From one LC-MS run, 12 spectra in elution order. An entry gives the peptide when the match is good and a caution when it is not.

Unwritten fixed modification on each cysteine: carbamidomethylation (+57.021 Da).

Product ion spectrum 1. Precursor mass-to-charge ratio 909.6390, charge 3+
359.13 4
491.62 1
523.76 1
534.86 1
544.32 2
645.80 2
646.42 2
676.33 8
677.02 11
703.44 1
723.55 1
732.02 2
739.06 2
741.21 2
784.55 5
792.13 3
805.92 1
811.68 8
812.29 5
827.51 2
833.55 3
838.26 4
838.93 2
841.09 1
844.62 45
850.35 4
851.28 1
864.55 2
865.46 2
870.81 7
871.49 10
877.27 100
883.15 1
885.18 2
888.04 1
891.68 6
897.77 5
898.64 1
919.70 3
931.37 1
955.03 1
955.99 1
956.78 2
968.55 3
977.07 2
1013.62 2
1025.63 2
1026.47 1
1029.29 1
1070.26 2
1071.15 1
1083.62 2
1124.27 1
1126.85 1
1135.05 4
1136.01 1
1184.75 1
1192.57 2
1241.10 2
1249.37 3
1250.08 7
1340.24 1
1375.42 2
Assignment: GRS[+79.9663]T[+79.9663]DDYS[+79.9663]EADEDDEEEGKPSR
Chance of being right: 0.75
Other contenders: GRS[+79.9663]T[+79.9663]DDY[+79.9663]SEADEDDEEEGKPSR [0.10]
Localization is not certain.
Source protein: Remodeling and spacing factor 1 (Rsf1, E9PWW9)
Neutral mass: 2725.895 Da
Marked peaks under the best match:
ion	m/z
y3	359.13
y16(2+)	968.55
b5	677.02
y17-H3PO4(2+)	977.07
prec-H3PO4(3+)	877.27

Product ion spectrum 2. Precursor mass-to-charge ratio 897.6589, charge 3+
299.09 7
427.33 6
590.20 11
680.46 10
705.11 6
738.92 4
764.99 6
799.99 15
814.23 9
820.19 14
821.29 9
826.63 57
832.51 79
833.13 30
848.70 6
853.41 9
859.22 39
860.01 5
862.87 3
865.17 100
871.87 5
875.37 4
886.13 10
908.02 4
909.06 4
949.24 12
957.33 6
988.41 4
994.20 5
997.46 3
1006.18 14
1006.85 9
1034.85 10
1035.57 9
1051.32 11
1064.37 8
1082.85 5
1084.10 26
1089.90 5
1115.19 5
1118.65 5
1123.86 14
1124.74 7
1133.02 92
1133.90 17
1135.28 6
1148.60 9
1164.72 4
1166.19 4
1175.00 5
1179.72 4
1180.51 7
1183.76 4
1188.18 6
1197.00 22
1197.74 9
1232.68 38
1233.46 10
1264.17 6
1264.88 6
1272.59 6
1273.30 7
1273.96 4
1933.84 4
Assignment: NLAKPGVT[+79.9663]S[+79.9663]TSDS[+79.9663]EDEDDQEGEK
Chance of being right: 0.25
Other contenders: NLAKPGVTST[+79.9663]S[+79.9663]DS[+79.9663]EDEDDQEGEK [0.20]; NLAKPGVTS[+79.9663]TS[+79.9663]DS[+79.9663]EDEDDQEGEK [0.15]; NLAKPGVT[+79.9663]STS[+79.9663]DS[+79.9663]EDEDDQEGEK [0.10]
Localization is not certain.
Neutral mass: 2689.955 Da
Marked peaks under the best match:
ion	m/z
y5	590.20
y6	705.11
y7	820.19
y8	949.24
y9	1064.37
y14(2+)	832.51
y16(2+)	1006.18
y19(2+)	1133.02
y20(2+)	1197.00
y21(2+)	1232.68
b3	299.09
b4	427.33
b14(2+)	814.23
b15(2+)	871.87
b18(2+)	1051.32
b19(2+)	1115.19
b20(2+)	1179.72
y16-H3PO4(2+)	957.33
y18-H3PO4(2+)	1035.57
y19-H2O(2+)	1123.86
b15-H2O(2+)	862.87
b7 or y11(2+)	680.46
y18(2+) or y19-H3PO4(2+)	1084.10
prec-H3PO4(3+)	865.17
y7 M+1	821.29

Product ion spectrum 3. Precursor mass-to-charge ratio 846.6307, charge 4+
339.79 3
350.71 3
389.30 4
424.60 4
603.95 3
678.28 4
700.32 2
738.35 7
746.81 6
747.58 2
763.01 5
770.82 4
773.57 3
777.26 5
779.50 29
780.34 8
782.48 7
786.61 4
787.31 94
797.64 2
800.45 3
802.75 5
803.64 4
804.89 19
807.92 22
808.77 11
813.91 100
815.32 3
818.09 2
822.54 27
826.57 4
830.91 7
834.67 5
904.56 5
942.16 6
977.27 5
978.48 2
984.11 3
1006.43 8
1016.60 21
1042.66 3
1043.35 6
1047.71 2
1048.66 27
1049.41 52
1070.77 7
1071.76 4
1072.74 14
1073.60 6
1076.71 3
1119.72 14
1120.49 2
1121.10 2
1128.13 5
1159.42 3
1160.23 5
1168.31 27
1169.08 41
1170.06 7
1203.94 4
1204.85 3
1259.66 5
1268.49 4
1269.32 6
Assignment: PAAPPPM[+15.9949]VAEAPSGGT[+79.9663]EPGSEGERAEDSGQRPR
Chance of being right: 0.15
Other contenders: P[+15.9949]AAPPPMVAEAPSGGT[+79.9663]EPGSEGERAEDSGQRPR [0.15]; PAAP[+15.9949]PPMVAEAPSGGT[+79.9663]EPGSEGERAEDSGQRPR [0.15]; PAAPP[+15.9949]PMVAEAPSGGT[+79.9663]EPGSEGERAEDSGQRPR [0.15]
Localization is not certain.
Neutral mass: 3382.494 Da
Marked peaks under the best match:
ion	m/z
y6	700.32
y7	815.32
y14(2+)	787.31
y22(2+)	1168.31
y22(3+)	779.50
y24(2+)	1268.49
y29(3+)	1016.60
y31(3+)	1072.74
b7	678.28
b8	777.26
b11	1048.66
y22-H3PO4(2+) or y21(2+)	1119.72
prec-H3PO4(4+)	822.54

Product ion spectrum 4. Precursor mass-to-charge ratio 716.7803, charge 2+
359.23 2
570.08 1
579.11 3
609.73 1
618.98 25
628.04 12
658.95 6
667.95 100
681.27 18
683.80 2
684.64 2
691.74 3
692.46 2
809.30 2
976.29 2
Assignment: RRS[+79.9663]FS[+79.9663]IS[+79.9663]PSR
Chance of being right: 0.55
Neutral mass: 1431.546 Da
Marked peaks:
ion	m/z
y3	359.23
b6-H3PO4	809.30
b7-H3PO4	976.29
prec-H3PO4(2+)	667.95

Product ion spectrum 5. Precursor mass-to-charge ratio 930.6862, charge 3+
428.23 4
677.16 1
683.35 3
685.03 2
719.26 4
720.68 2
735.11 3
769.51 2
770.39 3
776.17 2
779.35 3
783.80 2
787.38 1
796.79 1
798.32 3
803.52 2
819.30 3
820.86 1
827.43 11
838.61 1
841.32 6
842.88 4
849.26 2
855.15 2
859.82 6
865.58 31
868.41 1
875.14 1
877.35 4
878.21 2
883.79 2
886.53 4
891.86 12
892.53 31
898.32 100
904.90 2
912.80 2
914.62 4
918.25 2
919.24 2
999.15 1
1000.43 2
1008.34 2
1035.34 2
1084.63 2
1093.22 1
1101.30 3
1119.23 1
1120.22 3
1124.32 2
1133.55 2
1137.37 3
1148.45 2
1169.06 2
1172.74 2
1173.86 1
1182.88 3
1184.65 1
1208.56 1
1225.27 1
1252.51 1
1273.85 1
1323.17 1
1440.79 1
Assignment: LSKS[+79.9663]GS[+79.9663]EDEMKDADES[+79.9663]PGSGDAPLK
Chance of being right: 0.25
Other contenders: LS[+79.9663]KS[+79.9663]GSEDEMKDADES[+79.9663]PGSGDAPLK [0.25]; LS[+79.9663]KSGS[+79.9663]EDEMKDADES[+79.9663]PGSGDAPLK [0.25]
Localization is not certain.
Neutral mass: 2789.037 Da
Marked peaks under the best match:
ion	m/z
y4	428.23
y9	841.32
y10	1008.34
y11	1137.37
b14(2+)	827.43
b15(2+)	891.86
y15-H3PO4(2+)	735.11
y17-H2O(2+)	904.90
b15-H3PO4(2+)	842.88
b22-H3PO4(3+)	779.35
prec-H3PO4(3+)	898.32

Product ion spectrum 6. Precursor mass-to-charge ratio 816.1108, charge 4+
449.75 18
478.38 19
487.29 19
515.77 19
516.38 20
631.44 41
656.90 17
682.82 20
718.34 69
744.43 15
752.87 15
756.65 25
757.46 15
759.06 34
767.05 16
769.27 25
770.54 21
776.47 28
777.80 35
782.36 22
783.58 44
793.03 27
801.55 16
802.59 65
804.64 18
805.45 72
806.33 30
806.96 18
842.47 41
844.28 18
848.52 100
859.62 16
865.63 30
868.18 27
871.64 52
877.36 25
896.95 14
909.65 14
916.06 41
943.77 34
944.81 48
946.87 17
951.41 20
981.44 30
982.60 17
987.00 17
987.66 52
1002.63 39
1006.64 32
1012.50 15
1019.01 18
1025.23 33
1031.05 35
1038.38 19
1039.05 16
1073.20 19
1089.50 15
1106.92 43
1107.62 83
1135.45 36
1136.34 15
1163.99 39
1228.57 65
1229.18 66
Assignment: GLNEEVVTGSGKNSWKS[+79.9663]ETEGGESSDSQGPK at M+1
Chance of being right: 0.35
Other contenders: GLNEEVVTGS[+79.9663]GKNSWKSETEGGESSDSQGPK at M+1 [0.25]; GLNEEVVTGSGKNS[+79.9663]WKSETEGGESSDSQGPK at M+1 [0.15]; GLNEEVVTGSGKNSWKSET[+79.9663]EGGESSDSQGPK at M+1 [0.15]
Localization is not certain.
Source protein: ATP-dependent RNA helicase DDX4 (Ddx4, Q61496)
Neutral mass: 3260.414 Da (M+1 peak)
Marked peaks under the best match:
ion	m/z
y5	516.38
y6	631.44
y7	718.34
y8	805.45
y21(3+)	759.06
y29(3+)	1031.05
b8	842.47
b16(2+)	844.28
b20(2+)	1106.92
b21(2+)	1135.45
b22(2+)	1163.99
b23(2+)	1228.57
b24(3+)	848.52
b26(3+)	916.06
b30(3+)	1039.05
y17(2+) or b27(3+)	944.81
y8 M+1	806.33

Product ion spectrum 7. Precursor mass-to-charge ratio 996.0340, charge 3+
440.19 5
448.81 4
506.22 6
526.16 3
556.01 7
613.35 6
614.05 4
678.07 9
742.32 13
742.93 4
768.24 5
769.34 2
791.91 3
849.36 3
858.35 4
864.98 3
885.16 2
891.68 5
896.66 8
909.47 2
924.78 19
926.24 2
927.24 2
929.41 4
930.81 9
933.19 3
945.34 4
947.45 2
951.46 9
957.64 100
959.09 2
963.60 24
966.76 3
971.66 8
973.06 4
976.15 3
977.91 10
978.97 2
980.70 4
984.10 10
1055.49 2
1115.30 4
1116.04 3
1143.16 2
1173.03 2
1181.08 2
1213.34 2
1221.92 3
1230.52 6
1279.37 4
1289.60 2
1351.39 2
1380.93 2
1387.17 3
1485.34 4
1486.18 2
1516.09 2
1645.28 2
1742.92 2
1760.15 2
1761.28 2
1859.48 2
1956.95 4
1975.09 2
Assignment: EADIDS[+79.9663]S[+79.9663]DES[+79.9663]DVEEDVDQPSAHKTK
Chance of being right: 0.95
Modified residues: phosphorylation on S6, phosphorylation on S7 and phosphorylation on S10
Precursor error: +2.5 ppm
Source protein: Cleavage and polyadenylation specificity factor subunit 2 (Cpsf2, O35218)
Neutral mass: 2985.080 Da
Order not fixed by the main ion series: E1-I4, S6-E9, E14-D15, D17-K25
Marked peaks:
ion	m/z
y9(2+)	506.22
y10(2+)	556.01
y12(2+)	678.07
y13(2+)	742.32
y14(2+)	791.91
y15(2+)	849.36
y16(2+)	933.19
y20(2+)	1221.92
y21(2+)	1279.37
y16-NH3(2+)	924.78
y20-H3PO4(2+)	1173.03
y21-H3PO4(2+)	1230.52
b5-H2O	526.16
b12-H2O	1485.34
prec-H3PO4(3+)	963.60
b12-H2O M+1	1486.18

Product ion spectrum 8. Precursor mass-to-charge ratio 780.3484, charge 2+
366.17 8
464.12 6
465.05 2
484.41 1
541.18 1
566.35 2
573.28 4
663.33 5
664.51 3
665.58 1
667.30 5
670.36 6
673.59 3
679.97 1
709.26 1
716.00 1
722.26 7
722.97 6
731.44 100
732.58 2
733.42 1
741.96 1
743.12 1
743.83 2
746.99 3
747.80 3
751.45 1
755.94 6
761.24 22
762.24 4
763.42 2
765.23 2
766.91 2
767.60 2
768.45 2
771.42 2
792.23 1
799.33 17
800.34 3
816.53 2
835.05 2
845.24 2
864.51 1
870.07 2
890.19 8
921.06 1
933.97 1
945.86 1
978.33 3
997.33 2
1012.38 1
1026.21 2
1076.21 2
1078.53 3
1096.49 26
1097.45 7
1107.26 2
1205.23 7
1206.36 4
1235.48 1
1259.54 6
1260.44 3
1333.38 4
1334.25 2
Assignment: LLKEGEEPTVYS[+79.9663]D
Chance of being right: 0.99
Modified residues: phosphorylation on S12
Precursor error: +1.2 ppm
Source protein: Membrane-associated progesterone receptor component 1 (Pgrmc1, O55022)
Neutral mass: 1558.682 Da
Order not fixed by the main ion series: G5-E6, P8-T9, S12-D13
Marked peaks:
ion	m/z
y3	464.12
y6	761.24
y7	890.19
y9	1076.21
y10	1205.23
y11	1333.38
y11(2+)	667.30
b6	670.36
b7	799.33
b9	997.33
b10	1096.49
b11	1259.54
y3-H3PO4	366.17
y6-H3PO4	663.33
y7-H3PO4	792.23
y9-H3PO4	978.33
y11-H3PO4	1235.48
b10-H2O	1078.53
prec-H3PO4(2+)	731.44
y6 M+1	762.24
b7 M+1	800.34
b10 M+1	1097.45
y10 M+1	1206.36
b11 M+1	1260.44
y11 M+1	1334.25

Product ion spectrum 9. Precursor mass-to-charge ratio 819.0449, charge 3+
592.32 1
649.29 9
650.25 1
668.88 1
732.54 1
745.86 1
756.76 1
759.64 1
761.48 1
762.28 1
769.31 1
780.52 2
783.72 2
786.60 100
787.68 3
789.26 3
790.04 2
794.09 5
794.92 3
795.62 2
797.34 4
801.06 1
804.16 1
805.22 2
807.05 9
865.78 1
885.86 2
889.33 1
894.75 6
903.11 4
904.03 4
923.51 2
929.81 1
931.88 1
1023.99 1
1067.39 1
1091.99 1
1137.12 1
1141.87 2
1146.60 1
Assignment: EFMPKPVNMSSTDANGVGPSSSSK at M+1
Chance of being right: 0.55
Other contenders: EFMPKPVNMSSTDAN[+0.9840]GVGPSSSSK [0.25]
Deamidation and a 13C precursor both add about 1 Da.
Neutral mass: 2454.113 Da (M+1 peak)
Marked peaks under the best match:
ion	m/z
y7	649.29
y7 M+1	650.25

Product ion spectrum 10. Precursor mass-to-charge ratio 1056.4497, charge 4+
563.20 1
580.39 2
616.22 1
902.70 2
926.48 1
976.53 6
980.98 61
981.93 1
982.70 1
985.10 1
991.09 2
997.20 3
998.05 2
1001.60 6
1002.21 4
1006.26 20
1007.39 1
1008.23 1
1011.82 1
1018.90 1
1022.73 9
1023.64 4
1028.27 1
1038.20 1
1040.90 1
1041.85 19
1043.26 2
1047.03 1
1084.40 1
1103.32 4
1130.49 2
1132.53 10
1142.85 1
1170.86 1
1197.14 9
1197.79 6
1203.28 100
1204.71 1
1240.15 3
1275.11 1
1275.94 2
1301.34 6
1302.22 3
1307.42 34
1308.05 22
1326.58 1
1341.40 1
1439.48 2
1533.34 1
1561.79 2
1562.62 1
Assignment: NSTPSEPDSGQ[+0.9840]GPPAEEEEGEEEAAKEEAEAQGVRDHESL
Chance of being right: 0.35
Other contenders: NSTPSEPDSGQGPPAEEEEGEEEAAKEEAEAQGVRDHESL at M+1 [0.20]; N[+0.9840]STPSEPDSGQGPPAEEEEGEEEAAKEEAEAQGVRDHESL [0.10]; NSTPSEPDSGQGPPAEEEEGEEEAAKEEAEAQ[+0.9840]GVRDHESL [0.05]
Neutral mass: 4221.770 Da
Marked peaks under the best match:
ion	m/z
y28(3+)	1022.73
y29(2+)	1561.79
y29(3+)	1041.85
y32(3+)	1132.53
y34(3+)	1203.28
y37(3+)	1307.42
y34-H2O(3+)	1197.14
a12	1130.49

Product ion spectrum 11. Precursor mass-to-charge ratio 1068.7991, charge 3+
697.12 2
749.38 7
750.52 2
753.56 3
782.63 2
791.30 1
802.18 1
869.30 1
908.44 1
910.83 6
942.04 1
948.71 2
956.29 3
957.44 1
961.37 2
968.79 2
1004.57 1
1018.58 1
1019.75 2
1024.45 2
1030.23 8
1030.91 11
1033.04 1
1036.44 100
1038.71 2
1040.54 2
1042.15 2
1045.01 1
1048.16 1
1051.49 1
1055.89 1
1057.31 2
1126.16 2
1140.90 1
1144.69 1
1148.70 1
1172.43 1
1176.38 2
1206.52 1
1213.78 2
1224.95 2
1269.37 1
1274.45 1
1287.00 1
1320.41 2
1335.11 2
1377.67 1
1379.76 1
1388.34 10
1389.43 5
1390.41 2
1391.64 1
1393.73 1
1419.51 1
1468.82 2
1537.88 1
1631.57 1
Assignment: RLSENNCS[+79.9663]LDDWEIGAGHLSSSAFNSEK at M+1
Chance of being right: 0.50
Other contenders: RLS[+79.9663]ENNCSLDDWEIGAGHLSSSAFNSEK at M+1 [0.35]
Localization is not certain.
Source protein: LIM domain and actin-binding protein 1 (Lima1, Q9ERG0)
Neutral mass: 3203.375 Da (M+1 peak)
Marked peaks under the best match:
ion	m/z
y17(2+)	910.83

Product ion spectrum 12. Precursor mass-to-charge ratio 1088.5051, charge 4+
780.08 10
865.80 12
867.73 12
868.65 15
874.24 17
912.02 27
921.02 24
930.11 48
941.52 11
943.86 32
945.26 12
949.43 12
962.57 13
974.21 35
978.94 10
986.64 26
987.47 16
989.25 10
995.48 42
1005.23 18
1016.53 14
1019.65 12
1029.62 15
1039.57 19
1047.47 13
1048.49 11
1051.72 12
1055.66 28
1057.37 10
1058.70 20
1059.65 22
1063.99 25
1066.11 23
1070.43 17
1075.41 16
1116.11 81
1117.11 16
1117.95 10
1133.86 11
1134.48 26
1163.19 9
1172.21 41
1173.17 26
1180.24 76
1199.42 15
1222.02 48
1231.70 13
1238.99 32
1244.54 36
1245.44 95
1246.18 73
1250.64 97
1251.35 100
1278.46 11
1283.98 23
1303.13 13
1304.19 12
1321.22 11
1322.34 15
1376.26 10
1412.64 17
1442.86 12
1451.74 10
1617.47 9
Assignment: EEQLVSFDSHEEWNQMQSQEEEAAITEQDLELIKER at M+3
Chance of being right: 0.90
Modified residues: none
Source protein: Syntaxin-12 (Stx12, Q9ER00)
Neutral mass: 4349.991 Da (M+3 peak)
Order not fixed by the main ion series: E1-V5, S6-D8, S9-Q15, S18-E20, E21-R36
Marked peaks:
ion	m/z
y19(2+)	1116.11
y20(2+)	1180.24
y21(2+)	1245.44
y28(3+)	1134.48
y31(3+)	1250.64
b15(2+)	930.11
b16(2+)	995.48
b20(2+)	1231.70
b12-H2O	1412.64
b17(2+) or y26(3+)	1059.65

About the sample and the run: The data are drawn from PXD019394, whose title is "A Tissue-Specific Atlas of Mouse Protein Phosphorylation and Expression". Origin (species): Mus musculus. Experimental condition: run type: fraction series; material: testis; extract: phosphopeptides, SCX-IMAC enrichment; fraction: 11. The protease used was trypsin. Instrument: LTQ Orbitrap; fragmentation: CID. MS2 resolution: low (0.5 m/z tolerance).